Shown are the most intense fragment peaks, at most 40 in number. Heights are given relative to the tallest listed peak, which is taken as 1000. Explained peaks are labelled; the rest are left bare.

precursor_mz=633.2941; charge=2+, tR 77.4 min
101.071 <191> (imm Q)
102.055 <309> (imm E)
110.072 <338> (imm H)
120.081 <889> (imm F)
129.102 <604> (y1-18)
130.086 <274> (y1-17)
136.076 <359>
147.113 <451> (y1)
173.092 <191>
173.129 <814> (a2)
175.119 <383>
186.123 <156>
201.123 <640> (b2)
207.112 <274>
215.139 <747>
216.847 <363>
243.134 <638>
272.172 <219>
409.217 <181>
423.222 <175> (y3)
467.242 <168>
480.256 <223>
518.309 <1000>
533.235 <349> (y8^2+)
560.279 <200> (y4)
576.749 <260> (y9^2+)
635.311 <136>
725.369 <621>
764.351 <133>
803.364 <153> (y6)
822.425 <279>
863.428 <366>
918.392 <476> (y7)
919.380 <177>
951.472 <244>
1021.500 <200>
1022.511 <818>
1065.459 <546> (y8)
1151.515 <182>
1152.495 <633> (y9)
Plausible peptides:
1. ISFDDQHFEK (confident)
Mods: none
Chemical formula: C57H80N14O19
Theoretical neutral mass: 1264.5724 Da
Bond coverage: 7 of 9
Taxon: Homo sapiens
Neutral mass: 1264.574 Da
Residues the ladder does not order: D5-Q6, F8-E9

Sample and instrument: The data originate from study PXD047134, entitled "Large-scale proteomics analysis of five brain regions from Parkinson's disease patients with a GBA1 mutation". The sample analysed here came from Homo sapiens. Sample details: material: brain tissue; clinical group: idiopathic Parkinson's disease. The digest was prepared with trypsin. How were the spectra acquired? On Q Exactive HF, using HCD.